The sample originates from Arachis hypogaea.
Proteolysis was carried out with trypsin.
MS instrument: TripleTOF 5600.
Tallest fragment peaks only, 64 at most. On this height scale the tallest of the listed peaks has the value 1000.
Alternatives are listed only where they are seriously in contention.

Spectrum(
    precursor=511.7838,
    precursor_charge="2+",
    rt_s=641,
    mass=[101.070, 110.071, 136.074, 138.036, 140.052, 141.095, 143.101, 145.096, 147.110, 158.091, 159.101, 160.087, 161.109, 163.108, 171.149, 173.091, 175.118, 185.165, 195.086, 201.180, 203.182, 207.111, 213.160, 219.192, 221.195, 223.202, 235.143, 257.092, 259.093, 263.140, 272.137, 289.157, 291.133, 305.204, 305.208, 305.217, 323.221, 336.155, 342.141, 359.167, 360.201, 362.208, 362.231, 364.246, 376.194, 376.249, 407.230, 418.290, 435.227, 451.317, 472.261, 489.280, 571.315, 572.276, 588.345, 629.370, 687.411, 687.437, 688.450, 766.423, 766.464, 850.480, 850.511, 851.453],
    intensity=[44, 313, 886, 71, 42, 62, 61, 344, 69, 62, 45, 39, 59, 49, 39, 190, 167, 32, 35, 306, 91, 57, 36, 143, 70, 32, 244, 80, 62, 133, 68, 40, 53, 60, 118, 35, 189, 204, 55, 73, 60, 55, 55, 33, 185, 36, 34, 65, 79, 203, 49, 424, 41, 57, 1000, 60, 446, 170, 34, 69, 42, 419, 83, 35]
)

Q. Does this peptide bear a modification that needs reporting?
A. The answer is no.

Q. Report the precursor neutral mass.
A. 1021.553 Da, where the mass equals 2 times (m/z − 1.00728).

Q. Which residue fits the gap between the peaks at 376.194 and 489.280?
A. The residue matching the gap of 113.086 is leucine or isoleucine (L/I), residue mass 113.084.

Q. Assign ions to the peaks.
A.
136.074: Imm-Y
145.096: a2
158.091: y1-NH3
173.091: b2
175.118: y1
185.165: int(VL-CO)
213.160: int(VL)
235.143: int(YV-CO)
263.140: int(YV)
272.137: y2-NH3
289.157: y2
336.155: b3
359.167: y3-NH3
362.208: int(YVV)
376.194: y3
407.230: a4
435.227: b4
489.280: y4
571.315: y5-NH3
588.345: y5
629.370: b6-H2O
687.411: y6
850.480: y7

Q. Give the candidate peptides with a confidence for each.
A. TAYVVLSNR 99%

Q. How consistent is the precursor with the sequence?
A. The calculated m/z equals 511.7851; accordingly, the error equals -2.5 ppm.

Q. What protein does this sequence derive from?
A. Uncharacterized protein (Ahy_A07g036323, A0A445CFV6), residues 371 to 379 (not unique: other genes encoding it, 1).

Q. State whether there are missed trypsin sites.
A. Zero.

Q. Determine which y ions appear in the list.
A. y1, y2, y3, y4, y5, y6 and y7.